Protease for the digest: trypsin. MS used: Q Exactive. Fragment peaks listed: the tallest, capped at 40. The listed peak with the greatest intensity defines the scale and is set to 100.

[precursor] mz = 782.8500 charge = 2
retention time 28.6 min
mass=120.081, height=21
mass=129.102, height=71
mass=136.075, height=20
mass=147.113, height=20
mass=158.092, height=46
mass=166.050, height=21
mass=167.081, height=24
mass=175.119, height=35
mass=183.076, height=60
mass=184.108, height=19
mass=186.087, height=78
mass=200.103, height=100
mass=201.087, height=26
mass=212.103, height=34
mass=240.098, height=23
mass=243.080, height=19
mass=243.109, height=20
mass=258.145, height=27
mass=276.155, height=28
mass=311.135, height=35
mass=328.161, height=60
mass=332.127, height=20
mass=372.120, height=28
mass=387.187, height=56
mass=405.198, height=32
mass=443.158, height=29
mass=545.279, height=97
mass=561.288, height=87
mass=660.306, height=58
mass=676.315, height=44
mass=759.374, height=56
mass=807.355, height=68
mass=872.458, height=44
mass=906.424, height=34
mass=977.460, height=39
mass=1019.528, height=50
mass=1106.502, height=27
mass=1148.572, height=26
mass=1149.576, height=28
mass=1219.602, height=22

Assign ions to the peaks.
{"y1 +K": 147.113, "y2 +E": 276.155, "y3 +E": 405.198, "y5 +GV": 561.288, "y6 +D": 676.315, "y7 +M": 807.355, "y8 +V": 906.424, "y9 +A": 977.460, "y10 +E": 1106.502, "b2 +AQ": 200.103, "b3 +Q": 328.161, "y1-H2O": 129.102, "y2-H2O": 258.145, "y3-H2O": 387.187, "b2-NH3": 183.076, "b3-NH3": 311.135, "int. EA": 201.087, "int. MEA": 332.127}

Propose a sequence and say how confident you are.
AQQMEAVMDGVEEK
Confidence in the match: 0.99
Likely also present: NAGTAEFLVDQQNR, 2+, precursor 781.88. Ions: y1 175.119, b2 186.087, b3 243.109, y4 545.279, y5 660.306, y6 759.374, y7 872.458, y8 1019.528, y9 1148.572, y10 1219.602